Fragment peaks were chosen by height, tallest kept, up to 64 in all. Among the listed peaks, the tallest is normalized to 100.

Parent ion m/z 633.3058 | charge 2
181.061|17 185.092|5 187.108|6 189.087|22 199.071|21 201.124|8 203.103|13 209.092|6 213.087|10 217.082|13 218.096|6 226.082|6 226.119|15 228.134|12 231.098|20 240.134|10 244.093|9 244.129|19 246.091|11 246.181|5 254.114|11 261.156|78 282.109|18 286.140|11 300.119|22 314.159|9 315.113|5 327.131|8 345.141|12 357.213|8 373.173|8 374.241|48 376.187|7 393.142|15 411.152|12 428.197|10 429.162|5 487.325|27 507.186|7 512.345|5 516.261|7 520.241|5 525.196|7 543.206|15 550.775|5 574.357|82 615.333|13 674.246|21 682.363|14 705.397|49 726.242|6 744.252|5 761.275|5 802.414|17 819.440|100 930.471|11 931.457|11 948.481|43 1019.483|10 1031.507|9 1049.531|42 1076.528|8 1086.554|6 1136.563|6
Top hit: ESTENMSLLNK
Match probability: 99%
Lower-ranked matches: none in contention
Modifications: none
Elemental formula: C51H88N14O21S
Precursor mass error: +0.1 ppm
Explained intensity: 74%
Protein match: Protein MLP1 (MLP1, Q02455)
Protein positions: 653-663
Protein's organism: Saccharomyces cerevisiae
Observed mass: 1264.597 Da
Order not fixed by the main ion series: N10-K11
What each peak is: a2 189.087 | b2-H2O 199.071 | int SL 201.124 | int TE-CO 203.103 | int TE-H2O 213.087 | b2 217.082 | int NM-CO 218.096 | int EN-H2O 226.082 | int LN 228.134 | int TE 231.098 | int EN 244.093 | y2-NH3 244.129 | int NM 246.091 | y2 261.156 | b3-H2O 300.119 | int TEN-H2O 327.131 | int TEN 345.141 | y3-NH3 357.213 | y3 374.241 | b4-H2O 429.162 | y4 487.325 | y9-H2O 2+ 516.261 | b5-H2O 543.206 | y5 574.357 | b6-H2O 674.246 | y6 705.397 | b7-H2O 761.275 | y7-NH3 802.414 | y7 819.440 | y8-H2O 930.471 | y8-NH3 931.457 | y8 948.481 | y9 1049.531 | y10 1136.563

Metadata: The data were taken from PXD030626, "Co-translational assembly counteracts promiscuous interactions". Source organism: Saccharomyces cerevisiae. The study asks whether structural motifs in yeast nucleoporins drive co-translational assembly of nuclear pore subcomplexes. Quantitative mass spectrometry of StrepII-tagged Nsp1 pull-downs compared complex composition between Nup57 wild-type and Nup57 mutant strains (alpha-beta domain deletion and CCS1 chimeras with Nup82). Proteolysis: trypsin. Instrument of acquisition: Orbitrap Fusion Lumos. Processing: isotope clusters collapsed and converted to charge 1; other peaks left as measured.